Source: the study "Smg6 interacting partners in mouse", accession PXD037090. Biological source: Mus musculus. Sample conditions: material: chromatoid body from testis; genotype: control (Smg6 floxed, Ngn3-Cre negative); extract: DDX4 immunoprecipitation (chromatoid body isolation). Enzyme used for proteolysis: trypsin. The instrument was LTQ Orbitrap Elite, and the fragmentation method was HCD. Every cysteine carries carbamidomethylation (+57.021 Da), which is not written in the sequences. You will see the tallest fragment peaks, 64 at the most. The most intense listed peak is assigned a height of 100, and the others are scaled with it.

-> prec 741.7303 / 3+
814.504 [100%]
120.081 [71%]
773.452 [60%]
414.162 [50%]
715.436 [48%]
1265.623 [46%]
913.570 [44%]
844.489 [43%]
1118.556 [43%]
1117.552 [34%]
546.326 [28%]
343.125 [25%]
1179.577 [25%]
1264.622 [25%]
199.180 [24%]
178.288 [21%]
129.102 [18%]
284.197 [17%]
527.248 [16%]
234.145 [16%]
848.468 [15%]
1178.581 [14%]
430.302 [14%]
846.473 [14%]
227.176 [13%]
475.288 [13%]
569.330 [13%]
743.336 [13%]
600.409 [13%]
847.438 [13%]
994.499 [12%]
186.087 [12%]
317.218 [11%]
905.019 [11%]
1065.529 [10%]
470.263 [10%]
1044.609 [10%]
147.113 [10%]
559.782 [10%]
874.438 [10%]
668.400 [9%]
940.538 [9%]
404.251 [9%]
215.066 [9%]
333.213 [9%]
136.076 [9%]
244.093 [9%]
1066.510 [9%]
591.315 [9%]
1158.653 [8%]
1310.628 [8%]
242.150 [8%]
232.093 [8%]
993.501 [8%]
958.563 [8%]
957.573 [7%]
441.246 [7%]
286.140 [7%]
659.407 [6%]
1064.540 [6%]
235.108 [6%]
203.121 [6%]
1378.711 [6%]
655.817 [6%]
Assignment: IIGIN[Deamidated]GDYFANMVVDAVLAVK (good)
Modified residues: deamidation on N5
Monoisotopic mass: 2222.1657 Da
Intensity explained: 43%
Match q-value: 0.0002
Protein match: T-complex protein 1 subunit alpha (Tcp1, P11983)
Peaks accounted for: {"y(1)": 147.11, "y(3)": 317.22, "y(4)": 430.30, "y(6)": 600.41, "y(7)": 715.44, "y(8)": 814.50, "y(9)": 913.57, "y(10)": 1044.61, "y(11)": 1158.65, "b(2)": 227.18, "b(3)": 284.20, "b(6)": 569.33, "b(9)": 994.50, "b(10)": 1065.53, "b(11)": 1179.58, "b(12)": 1310.63, "y(1)-H2O": 129.10, "y(16)-H2O(2+)": 847.44, "a(2)": 199.18, "internal AN": 186.09, "internal GIN[Deamidated]": 286.14, "Imm-F": 120.08, "Imm-Y": 136.08}